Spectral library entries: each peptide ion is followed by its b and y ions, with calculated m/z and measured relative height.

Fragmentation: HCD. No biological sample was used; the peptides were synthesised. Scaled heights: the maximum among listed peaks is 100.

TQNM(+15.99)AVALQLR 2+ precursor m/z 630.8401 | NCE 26
  175.119|9 y1
  230.114|73 b2
  288.203|13 y2
  344.156|16 b3
  416.262|31 y3
  459.266|3 y8++
  491.192|16 b4
  516.287|37 y9++
  529.346|29 y4
  562.229|10 b5
  580.316|8 y10++
  600.383|94 y5
  661.297|12 b6
  699.451|56 y6
  732.334|5 b7
  770.488|65 y7
  845.419|3 b8
  917.524|25 y8
  973.477|1 b9
  1031.567|100 y9
  1086.561|1 b10

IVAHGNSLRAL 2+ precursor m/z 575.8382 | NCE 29
  132.102|4 y1
  213.160|22 b2
  284.197|5 b3
  359.240|2 y3
  421.256|14 b4
  434.243|82 y8++
  469.762|100 y9++
  472.324|3 y4
  474.772|7 b9++
  478.277|3 b5
  510.291|8 b10++
  519.296|43 y10++
  559.356|4 y5
  592.320|2 b6
  673.399|11 y6
  679.352|1 b7
  730.421|63 y7
  867.480|22 y8
  938.517|42 y9
  1037.585|1 y10

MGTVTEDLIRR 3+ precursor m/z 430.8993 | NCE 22
  175.119|2 y1
  189.069|6 b2
  279.198|3 y4++
  290.117|3 b3
  336.711|1 y5++
  401.233|1 y6++
  451.756|15 y7++
  501.291|15 y8++
  551.814|26 y9++
  580.325|100 y10++

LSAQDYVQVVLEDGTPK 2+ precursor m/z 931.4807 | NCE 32
  147.113|8 y1
  201.123|27 b2
  244.166|83 y2
  345.213|13 y3
  400.219|12 b4
  402.235|38 y4
  515.246|18 b5
  517.262|35 y5
  646.304|37 y6
  759.388|64 y7
  777.378|6 b7
  858.457|89 y8
  905.436|4 b8
  957.525|63 y9
  1085.584|100 y10
  1184.652|82 y11
  1347.715|42 y12
  1462.742|46 y13
  1590.801|7 y14

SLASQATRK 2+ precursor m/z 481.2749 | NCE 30
  147.113|19 y1
  201.123|79 b2
  272.160|19 b3
  302.182|3 y5++
  303.214|6 y2
  345.698|22 y6++
  381.217|57 y7++
  404.262|7 y3
  437.759|12 y8++
  475.299|29 y4
  603.357|21 y5
  690.389|70 y6
  761.426|100 y7
  815.437|3 b8

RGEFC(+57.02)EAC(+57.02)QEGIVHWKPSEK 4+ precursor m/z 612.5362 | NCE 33
  147.113|14 y1
  276.155|6 y2
  325.639|15 b5++
  343.172|35 b3
  363.187|7 y3
  390.161|16 b6++
  425.679|8 b7++
  456.240|20 y7++
  460.240|74 y4
  490.241|75 b4
  505.775|13 y8++
  533.265|14 y13+++
  588.335|24 y5
  590.827|41 y10++
  650.271|47 b5
  653.301|6 y16+++
  655.349|41 y11++
  719.378|23 y12++
  774.414|30 y6
  779.314|100 b6
  799.393|55 y13++
  834.912|28 y14++
  850.351|54 b7
  899.433|11 y15++
  911.473|24 y7
  1010.542|12 y8
  1180.647|5 y10
  1309.690|5 y11

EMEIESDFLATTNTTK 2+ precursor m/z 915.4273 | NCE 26
  147.113|4 y1
  248.160|8 y2
  261.090|24 b2
  349.208|9 y3
  390.133|81 b3
  463.251|12 y4
  503.217|23 b4
  564.299|27 y5
  632.260|15 b5
  664.322|2 y12++
  665.346|61 y6
  719.292|1 b6
  720.864|1 y13++
  736.384|81 y7
  785.386|2 y14++
  834.319|9 b7
  849.468|52 y8
  981.387|10 b8
  996.536|41 y9
  1094.471|9 b9
  1111.563|36 y10
  1165.508|4 b10
  1198.595|100 y11
  1327.638|91 y12
  1440.722|25 y13
  1569.764|10 y14

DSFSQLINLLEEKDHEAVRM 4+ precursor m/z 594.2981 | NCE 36
  150.058|37 y1
  203.066|32 b2
  306.159|10 y2
  350.135|5 b3
  371.687|8 y6++
  372.182|6 y9+++
  405.228|5 y3
  415.196|15 y10+++
  429.200|4 y7++
  437.167|5 b4
  452.891|4 y11+++
  476.265|20 y4
  490.585|4 y12+++
  493.248|10 y8++
  528.600|8 y13+++
  557.769|23 y9++
  565.225|4 b5
  566.294|15 y14+++
  603.989|12 y15+++
  605.308|16 y5
  622.290|42 y10++
  646.675|5 y16+++
  675.686|12 y17+++
  678.309|7 b6
  678.832|75 y11++
  724.709|5 y18+++
  735.375|28 y12++
  742.366|21 y6
  742.378|21 b19+++
  792.396|100 y13++
  848.938|54 y14++
  857.393|12 y7
  905.480|38 y15++
  985.479|6 b17++
  985.488|6 y8
  1013.025|4 y17++
  1018.520|3 b9
  1114.531|6 y9
  1243.574|6 y10

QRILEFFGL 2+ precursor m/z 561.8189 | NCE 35
  132.102|31 y1
  189.123|55 y2
  285.167|6 b2
  320.692|4 b5++
  336.192|10 y3
  394.227|2 b6++
  398.251|3 b3
  483.260|2 y4
  511.335|12 b4
  640.378|82 b5
  787.446|100 b6
  934.515|44 b7
  991.536|31 b8

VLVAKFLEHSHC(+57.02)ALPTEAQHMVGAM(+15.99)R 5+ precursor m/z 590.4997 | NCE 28
  175.119|2 y1
  213.160|25 b2
  312.228|3 b3
  322.154|1 y2
  383.265|1 b4
  393.191|1 y3
  409.194|5 y7++
  448.545|37 y12+++
  450.213|10 y4
  473.223|1 y8++
  474.583|19 b12+++
  498.262|35 b13+++
  508.742|6 y9++
  535.957|5 b14+++
  549.281|11 y5
  573.263|9 y10++
  601.991|1 b16+++
  608.948|2 y16+++
  623.787|16 y11++
  631.356|4 b11++
  637.959|2 y17+++
  672.313|100 y12++
  680.322|15 y6
  683.645|2 y18+++
  711.370|7 b19+++
  711.372|7 b12++
  726.659|1 y19+++
  728.855|4 y13++
  746.890|41 b13++
  764.354|3 y20+++
  764.374|3 y14++
  803.432|15 b14++
  813.377|6 y21+++
  817.381|5 y7
  856.075|1 y22+++
  879.754|1 y23+++
  945.439|2 y8
  1016.476|1 y9

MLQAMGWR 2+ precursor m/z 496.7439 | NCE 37
  175.119|24 y1
  245.132|12 b2
  275.134|3 y4++
  361.198|6 y2
  373.190|9 b3
  418.220|39 y3
  444.228|2 b4
  549.260|40 y4
  620.297|91 y5
  748.356|100 y6
  861.440|24 y7

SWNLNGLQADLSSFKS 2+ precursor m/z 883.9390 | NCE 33
  234.145|29 y2
  274.119|100 b2
  381.213|9 y3
  388.162|64 b3
  468.245|21 y4
  501.246|10 b4
  555.277|41 y5
  668.361|25 y6
  783.388|22 y7
  854.425|34 y8
  982.484|28 y9
  1095.568|15 y10
  1152.589|50 y11
  1266.632|51 y12
  1379.717|20 y13
  1493.759|14 y14

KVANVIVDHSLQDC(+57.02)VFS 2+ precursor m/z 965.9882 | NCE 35
  106.050|2 y1
  228.171|26 b2
  253.118|31 y2
  299.208|23 b3
  413.251|11 b4
  488.782|32 b9++
  512.319|47 b5
  532.298|57 b10++
  588.840|23 b11++
  625.403|31 b6
  652.870|36 b12++
  710.383|100 b13++
  724.472|26 b7
  790.398|38 b14++
  839.499|35 b8
  839.933|8 b15++
  976.557|21 b9
  1063.589|20 b10
  1092.478|6 y9
  1176.674|19 b11
  1207.505|5 y10
  1304.732|7 b12
  1419.759|8 b13

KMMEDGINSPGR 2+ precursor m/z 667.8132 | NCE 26
  175.119|3 y1
  260.143|21 b2
  329.193|21 y3
  391.183|11 b3
  416.225|11 y4
  520.226|13 b4
  530.268|27 y5
  538.245|21 y10++
  603.766|11 y11++
  700.374|62 y7
  805.358|14 b7
  815.401|38 y8
  919.401|4 b8
  944.443|42 y9
  1006.433|9 b9
  1075.484|100 y10
  1206.524|76 y11